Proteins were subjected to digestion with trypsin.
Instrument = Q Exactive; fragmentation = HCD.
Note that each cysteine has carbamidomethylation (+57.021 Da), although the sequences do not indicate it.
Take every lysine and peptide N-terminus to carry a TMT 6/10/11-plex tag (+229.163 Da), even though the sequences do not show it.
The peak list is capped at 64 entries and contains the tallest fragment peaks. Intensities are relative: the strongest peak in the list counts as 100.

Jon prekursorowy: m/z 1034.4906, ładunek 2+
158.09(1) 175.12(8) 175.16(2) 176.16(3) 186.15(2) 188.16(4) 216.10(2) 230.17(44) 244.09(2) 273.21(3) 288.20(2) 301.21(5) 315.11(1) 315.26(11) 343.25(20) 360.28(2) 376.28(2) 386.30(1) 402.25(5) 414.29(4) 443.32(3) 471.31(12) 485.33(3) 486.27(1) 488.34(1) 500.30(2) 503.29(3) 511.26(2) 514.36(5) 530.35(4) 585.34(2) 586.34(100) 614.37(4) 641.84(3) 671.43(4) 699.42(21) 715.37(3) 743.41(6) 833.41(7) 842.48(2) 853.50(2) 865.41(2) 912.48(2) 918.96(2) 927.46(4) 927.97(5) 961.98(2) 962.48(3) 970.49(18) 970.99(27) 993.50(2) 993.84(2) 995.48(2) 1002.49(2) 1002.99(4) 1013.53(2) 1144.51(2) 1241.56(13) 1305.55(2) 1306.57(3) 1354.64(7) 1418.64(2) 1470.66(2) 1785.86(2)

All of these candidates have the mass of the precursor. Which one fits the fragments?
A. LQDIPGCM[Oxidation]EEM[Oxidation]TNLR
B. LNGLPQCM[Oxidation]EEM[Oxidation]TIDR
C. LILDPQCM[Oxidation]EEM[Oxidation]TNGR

LQDIPGCM[Oxidation]EEM[Oxidation]TNLR, labeled A. How many b and y ions does each candidate match? 11 for A, 2 for B and 2 for C.

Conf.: 0.99
Labelled peaks:
175.12: y1
288.20: y2
402.25: y3
503.29: y4
343.25: b1
471.31: b2
586.34: b3
699.42: b4
853.50: b6
1013.53: b7
1418.64: b10
158.09: y1-NH3
486.27: y4-NH3
715.37: y6-CH4SO
1305.55: y11-CH4SO
315.26: a1
443.32: a2
671.43: a4
1002.49: prec-CH4SO++
216.10: internal TN
244.09: internal QD
315.11: internal PGC
230.17: whole tag
1002.99: prec-CH4SO++ 13C
1306.57: y11-CH4SO 13C